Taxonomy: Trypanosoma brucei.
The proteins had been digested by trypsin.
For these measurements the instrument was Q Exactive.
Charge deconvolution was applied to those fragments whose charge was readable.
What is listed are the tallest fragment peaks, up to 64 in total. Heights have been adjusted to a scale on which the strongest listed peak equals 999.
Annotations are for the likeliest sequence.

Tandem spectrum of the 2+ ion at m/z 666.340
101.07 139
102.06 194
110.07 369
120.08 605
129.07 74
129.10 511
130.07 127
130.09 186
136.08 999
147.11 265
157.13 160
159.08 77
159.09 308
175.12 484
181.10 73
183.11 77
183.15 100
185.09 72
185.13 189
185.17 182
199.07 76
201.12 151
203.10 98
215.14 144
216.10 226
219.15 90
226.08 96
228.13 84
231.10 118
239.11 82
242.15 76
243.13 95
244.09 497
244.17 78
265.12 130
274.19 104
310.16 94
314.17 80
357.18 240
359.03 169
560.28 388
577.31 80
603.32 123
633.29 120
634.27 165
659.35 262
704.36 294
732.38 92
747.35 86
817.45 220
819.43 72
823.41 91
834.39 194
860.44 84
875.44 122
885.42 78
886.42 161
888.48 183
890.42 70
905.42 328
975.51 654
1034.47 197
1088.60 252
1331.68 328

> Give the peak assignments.
175.12 → y1
274.19 → y2
603.32 → y5
704.36 → y6
817.45 → y7
888.48 → y8
975.51 → y9
1088.60 → y10
244.09 → b2
357.18 → b3
226.08 → b2-H2O
216.10 → a2
1331.68 → precursor
102.06 → imm(E)

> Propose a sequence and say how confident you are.
NEISALTAEEVR, probable